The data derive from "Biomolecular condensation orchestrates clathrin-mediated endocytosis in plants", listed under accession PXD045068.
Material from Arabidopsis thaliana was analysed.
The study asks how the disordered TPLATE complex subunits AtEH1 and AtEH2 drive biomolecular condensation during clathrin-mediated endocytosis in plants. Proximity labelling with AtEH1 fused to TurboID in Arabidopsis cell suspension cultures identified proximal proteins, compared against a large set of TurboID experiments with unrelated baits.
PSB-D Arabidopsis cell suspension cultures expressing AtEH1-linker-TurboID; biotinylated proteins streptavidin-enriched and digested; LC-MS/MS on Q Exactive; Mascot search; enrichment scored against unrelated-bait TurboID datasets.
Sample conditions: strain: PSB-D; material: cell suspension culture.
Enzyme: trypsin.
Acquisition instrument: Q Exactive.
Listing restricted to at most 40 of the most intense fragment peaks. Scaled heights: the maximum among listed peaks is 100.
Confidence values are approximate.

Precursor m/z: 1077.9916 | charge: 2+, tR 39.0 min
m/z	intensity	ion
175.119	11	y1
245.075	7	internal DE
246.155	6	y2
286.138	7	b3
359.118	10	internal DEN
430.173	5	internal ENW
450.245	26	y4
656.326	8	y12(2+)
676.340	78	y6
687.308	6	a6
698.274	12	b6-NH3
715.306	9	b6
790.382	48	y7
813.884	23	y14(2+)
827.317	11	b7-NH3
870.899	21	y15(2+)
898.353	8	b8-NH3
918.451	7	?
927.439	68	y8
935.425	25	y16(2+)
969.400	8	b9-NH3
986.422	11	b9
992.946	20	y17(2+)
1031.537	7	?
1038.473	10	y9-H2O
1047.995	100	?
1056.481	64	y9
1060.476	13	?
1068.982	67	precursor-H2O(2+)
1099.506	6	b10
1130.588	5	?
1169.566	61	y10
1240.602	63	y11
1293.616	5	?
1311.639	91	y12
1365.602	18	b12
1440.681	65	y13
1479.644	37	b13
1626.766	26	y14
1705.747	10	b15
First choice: GIDENWEAALEHNPEGFAR
Match probability: 0.99
Error: -3.7 ppm
Intensity explained: 87%
Bond coverage: 15 of 18
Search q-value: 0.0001